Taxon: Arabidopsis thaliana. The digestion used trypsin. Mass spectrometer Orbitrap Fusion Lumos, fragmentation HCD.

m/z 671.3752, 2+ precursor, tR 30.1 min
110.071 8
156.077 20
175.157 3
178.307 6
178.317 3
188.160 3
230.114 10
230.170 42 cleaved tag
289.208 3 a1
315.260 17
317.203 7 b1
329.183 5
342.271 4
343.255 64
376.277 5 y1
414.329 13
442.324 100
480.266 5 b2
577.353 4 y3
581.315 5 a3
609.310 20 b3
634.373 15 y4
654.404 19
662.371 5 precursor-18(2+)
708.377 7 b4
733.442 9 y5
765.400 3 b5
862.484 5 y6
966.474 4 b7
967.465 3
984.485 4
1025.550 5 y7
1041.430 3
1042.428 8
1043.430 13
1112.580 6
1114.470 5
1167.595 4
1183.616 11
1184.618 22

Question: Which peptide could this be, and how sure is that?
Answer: [+229.1629]-SYEVGSNK[+229.1629] (secure)

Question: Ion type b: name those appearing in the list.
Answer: b1, b2, b3, b4, b5 and b7.

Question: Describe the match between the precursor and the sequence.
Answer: Theoretical m/z = 671.3744, thus error = +1.2 ppm.